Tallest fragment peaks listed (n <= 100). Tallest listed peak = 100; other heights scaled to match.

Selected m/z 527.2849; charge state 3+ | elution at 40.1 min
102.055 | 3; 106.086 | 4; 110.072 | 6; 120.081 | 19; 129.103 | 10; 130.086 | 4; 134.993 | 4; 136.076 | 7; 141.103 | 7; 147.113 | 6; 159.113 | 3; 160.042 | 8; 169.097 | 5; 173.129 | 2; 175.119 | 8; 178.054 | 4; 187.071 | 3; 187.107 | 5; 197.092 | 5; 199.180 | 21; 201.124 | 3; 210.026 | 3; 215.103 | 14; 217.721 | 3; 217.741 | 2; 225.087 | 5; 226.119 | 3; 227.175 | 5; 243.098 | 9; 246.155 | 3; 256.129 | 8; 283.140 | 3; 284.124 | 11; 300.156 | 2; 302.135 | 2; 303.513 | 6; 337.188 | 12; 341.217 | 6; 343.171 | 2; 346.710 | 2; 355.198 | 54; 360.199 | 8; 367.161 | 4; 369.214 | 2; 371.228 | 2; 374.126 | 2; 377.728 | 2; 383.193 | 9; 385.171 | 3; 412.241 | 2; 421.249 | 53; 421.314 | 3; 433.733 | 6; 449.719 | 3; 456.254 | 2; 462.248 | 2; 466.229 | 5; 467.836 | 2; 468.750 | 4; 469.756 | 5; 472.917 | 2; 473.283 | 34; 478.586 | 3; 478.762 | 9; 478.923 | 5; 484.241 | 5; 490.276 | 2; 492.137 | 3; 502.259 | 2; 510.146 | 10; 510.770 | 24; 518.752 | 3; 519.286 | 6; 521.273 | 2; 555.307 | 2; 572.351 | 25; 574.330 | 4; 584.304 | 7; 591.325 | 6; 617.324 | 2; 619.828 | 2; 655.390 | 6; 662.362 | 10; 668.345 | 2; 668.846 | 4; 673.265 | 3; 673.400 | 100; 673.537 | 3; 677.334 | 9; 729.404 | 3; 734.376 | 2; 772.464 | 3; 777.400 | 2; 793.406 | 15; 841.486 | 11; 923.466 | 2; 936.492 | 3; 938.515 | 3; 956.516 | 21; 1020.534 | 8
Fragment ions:
175.119: y1
473.283: y4
729.404: y6
433.733: y7^2
462.248: y8^2
1020.534: y9
510.770: y9^2
584.304: y10^2
619.828: y11^2
677.334: y12^2
227.175: b2
456.254: y4-NH3
502.259: y9-NH3^2
199.180: a2
521.273: precursor-H2O^3
300.156: internal IDA
110.072: imm H
120.081: imm F
Suggested sequence: IIDAFPGHQQGQIR
Confidence: 99%
Formula: C70H110N22O20; Calculated monoisotopic mass: 1578.8267 Da; Bonds covered: 9 of 13; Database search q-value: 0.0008; Stretches of unproven order: G11-I13

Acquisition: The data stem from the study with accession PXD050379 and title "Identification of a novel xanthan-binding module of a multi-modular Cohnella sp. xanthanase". Material from Cohnella sp. was analysed. Experimental condition: strain: 56 VKM B-36720; genome: JAZDQE000000000; material: culture supernatant (secretome); extract: in-gel tryptic digest. Peptides were produced with trypsin as the protease. Recorded with HCD fragmentation (instrument: Q Exactive HF).